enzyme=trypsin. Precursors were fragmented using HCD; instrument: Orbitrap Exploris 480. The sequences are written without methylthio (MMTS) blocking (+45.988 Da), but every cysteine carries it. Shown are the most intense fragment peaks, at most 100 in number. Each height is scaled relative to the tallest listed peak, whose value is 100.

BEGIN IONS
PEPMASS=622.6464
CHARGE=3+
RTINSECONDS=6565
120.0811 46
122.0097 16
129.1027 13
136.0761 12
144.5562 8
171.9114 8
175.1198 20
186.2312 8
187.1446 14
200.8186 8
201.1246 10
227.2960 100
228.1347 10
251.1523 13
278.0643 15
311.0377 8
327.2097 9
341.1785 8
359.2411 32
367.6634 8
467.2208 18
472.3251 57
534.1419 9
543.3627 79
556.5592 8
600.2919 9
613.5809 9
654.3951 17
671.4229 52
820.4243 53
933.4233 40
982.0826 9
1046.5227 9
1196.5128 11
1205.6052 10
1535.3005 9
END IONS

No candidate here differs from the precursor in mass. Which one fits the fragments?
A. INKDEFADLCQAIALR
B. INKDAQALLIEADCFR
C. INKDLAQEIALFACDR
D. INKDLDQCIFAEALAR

Select A (INKDEFADLCQAIALR). b and y ions with a match: 10 for A, 2 for B, 2 for C and 3 for D.

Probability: 0.99
Fragment matches: {"120.08": "imm. F", "175.12": "y1", "228.13": "b2", "278.06": "int. CQ", "359.24": "y3", "467.22": "b8++", "472.33": "y4", "543.36": "y5", "654.40": "y6-NH3", "671.42": "y6", "820.42": "y7", "933.42": "b8", "1046.52": "b9"}